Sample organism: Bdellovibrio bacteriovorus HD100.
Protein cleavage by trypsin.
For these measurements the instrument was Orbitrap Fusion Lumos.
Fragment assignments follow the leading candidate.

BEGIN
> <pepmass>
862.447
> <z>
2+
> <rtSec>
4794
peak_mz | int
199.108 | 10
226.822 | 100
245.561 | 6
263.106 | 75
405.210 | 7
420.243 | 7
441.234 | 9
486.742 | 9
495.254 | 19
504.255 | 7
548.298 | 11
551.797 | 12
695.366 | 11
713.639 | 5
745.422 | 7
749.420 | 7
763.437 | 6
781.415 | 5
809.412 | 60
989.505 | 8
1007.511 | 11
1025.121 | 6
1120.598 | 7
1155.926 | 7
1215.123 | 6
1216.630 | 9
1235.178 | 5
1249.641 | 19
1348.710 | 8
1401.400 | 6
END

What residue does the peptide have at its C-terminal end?
M, methionine.

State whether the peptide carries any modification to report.
Yes, it bears a TMTpro tag on the N-terminus and oxidation on M12.

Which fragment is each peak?
y2 +PM(ox) 263.106, b1 +(tmtpro)-D 420.243, b2 +Q 548.298, b3 +F 695.366, b4 +N 809.412, b6 +PT 1007.511, b7 +I 1120.598, b8 +E 1249.641, b9 +V 1348.710, y2-CH4SO 199.108, b6-H2O 989.505, a4 781.415, internal PTIE 441.234

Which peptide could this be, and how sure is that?
1. (tmtpro)-DQFNPTIEVIPM(ox) 99%

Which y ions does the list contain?
y2.

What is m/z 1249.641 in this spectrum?
mz=1249.641; ion=b8; description=the first 8 residues (DQFNPTIE), charge 1+

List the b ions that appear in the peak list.
b1, b2, b3, b4, b6, b7, b8 and b9.